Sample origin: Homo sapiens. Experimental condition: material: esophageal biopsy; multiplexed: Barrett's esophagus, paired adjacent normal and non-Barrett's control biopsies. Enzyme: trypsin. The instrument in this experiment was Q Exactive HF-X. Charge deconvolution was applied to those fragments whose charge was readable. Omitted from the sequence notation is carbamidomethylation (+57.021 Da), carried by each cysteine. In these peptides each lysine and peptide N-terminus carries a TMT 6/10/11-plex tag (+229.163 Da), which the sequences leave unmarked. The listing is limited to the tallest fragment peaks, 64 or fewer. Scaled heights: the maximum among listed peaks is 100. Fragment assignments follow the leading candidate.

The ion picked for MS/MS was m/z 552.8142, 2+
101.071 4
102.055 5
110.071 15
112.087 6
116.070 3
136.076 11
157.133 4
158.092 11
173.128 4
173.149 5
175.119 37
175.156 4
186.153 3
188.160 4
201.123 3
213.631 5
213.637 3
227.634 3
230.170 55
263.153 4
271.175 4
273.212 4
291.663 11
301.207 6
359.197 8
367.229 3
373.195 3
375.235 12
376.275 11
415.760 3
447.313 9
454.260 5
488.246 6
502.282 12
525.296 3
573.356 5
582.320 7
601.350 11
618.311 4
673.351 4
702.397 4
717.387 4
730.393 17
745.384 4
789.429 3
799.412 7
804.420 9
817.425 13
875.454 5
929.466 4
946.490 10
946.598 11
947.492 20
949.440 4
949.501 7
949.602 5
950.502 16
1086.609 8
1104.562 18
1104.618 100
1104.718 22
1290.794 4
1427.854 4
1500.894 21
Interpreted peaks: 175.119 y1 +R; 375.235 y3 +SL; 804.420 y8; 301.207 b1 +A; 502.282 b4 +GGS; 601.350 b5 +V; 730.393 b6 +E; 817.425 b7 +S; 158.092 y1-NH3; 271.175 y2-NH3; 673.351 y6-NH3; 799.412 b7-H2O; 273.212 a1; 573.356 a5; 702.397 a6; 789.429 a7; 1104.618 parent; 102.055 immonium E; 112.087 immonium R-NH3; 230.170 intact tag
Peptide call: AGGSVESLR (confidence 98%)
Molecular formula: C43[13C]4H82N13[15N]O16 | Theoretical neutral mass: 1103.6138 Da | Share of listed intensity explained: 51% | Backbone bonds with an ion: 6 of 8 | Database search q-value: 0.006 | Protein: SAM and SH3 domain-containing protein 1 (SASH1, O94885) | Residues: 504-512 | Species: Homo sapiens